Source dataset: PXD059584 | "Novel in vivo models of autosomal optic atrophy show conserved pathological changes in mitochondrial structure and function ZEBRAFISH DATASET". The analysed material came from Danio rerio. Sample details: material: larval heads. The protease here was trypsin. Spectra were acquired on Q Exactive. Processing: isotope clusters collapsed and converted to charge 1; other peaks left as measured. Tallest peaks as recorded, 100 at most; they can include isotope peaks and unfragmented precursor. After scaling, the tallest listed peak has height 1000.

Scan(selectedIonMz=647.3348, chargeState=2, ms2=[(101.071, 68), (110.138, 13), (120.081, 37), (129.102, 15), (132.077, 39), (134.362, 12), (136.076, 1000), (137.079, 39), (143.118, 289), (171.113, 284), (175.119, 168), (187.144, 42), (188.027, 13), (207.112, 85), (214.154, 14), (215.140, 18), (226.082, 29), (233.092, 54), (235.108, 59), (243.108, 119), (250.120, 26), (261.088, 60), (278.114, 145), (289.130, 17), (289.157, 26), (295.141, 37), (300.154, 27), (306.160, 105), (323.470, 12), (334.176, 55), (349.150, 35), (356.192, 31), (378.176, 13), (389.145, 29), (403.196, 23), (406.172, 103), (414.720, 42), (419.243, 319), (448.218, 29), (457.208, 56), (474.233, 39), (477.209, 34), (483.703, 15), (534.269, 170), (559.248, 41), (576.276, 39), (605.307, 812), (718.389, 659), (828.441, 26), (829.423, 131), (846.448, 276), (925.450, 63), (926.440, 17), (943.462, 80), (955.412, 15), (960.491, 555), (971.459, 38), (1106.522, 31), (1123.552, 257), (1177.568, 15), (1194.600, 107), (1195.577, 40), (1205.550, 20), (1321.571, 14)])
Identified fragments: 101.071 immonium Q; 136.076 immonium Y; 137.079 immonium Y isotope; 143.118 a2; 171.113 b2; 175.119 y1; 207.112 AY-CO internal; 235.108 AY internal; 243.108 NQ internal; 250.120 YN-CO internal; 278.114 YN internal; 289.130 y2-NH3; 300.154 IAD internal; 306.160 y2; 334.176 b3; 349.150 AYN internal; 356.192 NQI internal; 406.172 YNQ internal; 414.720 y7-H2O++; 419.243 y3; 448.218 b4; 477.209 AYNQ internal; 534.269 y4; 559.248 b5-NH3; 576.276 b5; 605.307 y5; 718.389 y6; 828.441 y7-H2O; 829.423 y7-NH3; 846.448 y7; 943.462 y8-NH3; 960.491 y8; 1106.522 y9-NH3; 1123.552 y9; 1177.568 y10-NH3; 1194.600 y10
Best candidate: VAYNQIADIMR
How sure: firm, 99%
PTMs: none | Molecular formula: C56H92N16O17S | Mass error: +0.3 ppm | Backbone bonds with an ion: 10 of 10 | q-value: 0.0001 | Organism: Danio rerio